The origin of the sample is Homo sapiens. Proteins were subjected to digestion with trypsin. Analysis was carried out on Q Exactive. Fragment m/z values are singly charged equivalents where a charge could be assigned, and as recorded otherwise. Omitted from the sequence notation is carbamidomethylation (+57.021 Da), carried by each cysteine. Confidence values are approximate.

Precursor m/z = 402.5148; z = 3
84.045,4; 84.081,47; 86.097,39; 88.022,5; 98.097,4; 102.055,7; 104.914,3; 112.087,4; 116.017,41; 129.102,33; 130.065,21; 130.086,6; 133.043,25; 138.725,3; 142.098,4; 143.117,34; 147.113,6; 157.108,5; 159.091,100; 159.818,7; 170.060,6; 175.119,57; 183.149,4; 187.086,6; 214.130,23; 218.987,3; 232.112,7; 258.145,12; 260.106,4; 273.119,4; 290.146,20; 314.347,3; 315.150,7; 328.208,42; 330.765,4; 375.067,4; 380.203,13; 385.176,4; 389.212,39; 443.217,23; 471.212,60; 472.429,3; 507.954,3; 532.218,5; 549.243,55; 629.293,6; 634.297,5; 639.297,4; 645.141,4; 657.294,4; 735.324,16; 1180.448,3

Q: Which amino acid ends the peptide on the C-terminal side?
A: Arginine, R.

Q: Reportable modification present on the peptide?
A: None to report.

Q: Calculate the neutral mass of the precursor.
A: The expression (m/z − 1.00728) × 3 evaluates to 1204.523 Da.

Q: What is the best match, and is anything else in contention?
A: RGPCWCVDR
Estimated confidence: 99%

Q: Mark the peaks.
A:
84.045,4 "?"; 84.081,47 "?"; 86.097,39 "?"; 88.022,5 "?"; 98.097,4 "?"; 102.055,7 "?"; 104.914,3 "?"; 112.087,4 "imm(R-NH3)"; 116.017,41 "?"; 129.102,33 "?"; 130.065,21 "?"; 130.086,6 "?"; 133.043,25 "imm(C(cam))"; 138.725,3 "?"; 142.098,4 "?"; 143.117,34 "?"; 147.113,6 "?"; 157.108,5 "y1-H2O"; 159.091,100 "imm(W)"; 159.818,7 "?"; 170.060,6 "?"; 175.119,57 "y1"; 183.149,4 "?"; 187.086,6 "?"; 214.130,23 "b2"; 218.987,3 "?"; 232.112,7 "CV-CO internal"; 258.145,12 "?"; 260.106,4 "CV internal"; 273.119,4 "y2-NH3"; 290.146,20 "y2"; 314.347,3 "?"; 315.150,7 "?"; 328.208,42 "?"; 330.765,4 "?"; 375.067,4 "?"; 380.203,13 "?"; 385.176,4 "?"; 389.212,39 "y3"; 443.217,23 "a4"; 471.212,60 "b4"; 472.429,3 "?"; 507.954,3 "?"; 532.218,5 "y4-NH3"; 549.243,55 "y4"; 629.293,6 "a5"; 634.297,5 "?"; 639.297,4 "?"; 645.141,4 "?"; 657.294,4 "b5"; 735.324,16 "y5"; 1180.448,3 "?"

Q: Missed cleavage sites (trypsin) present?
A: After R1; 1 in total.

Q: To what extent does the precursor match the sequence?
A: theoretical_mz=402.5149; error=-0.3 ppm.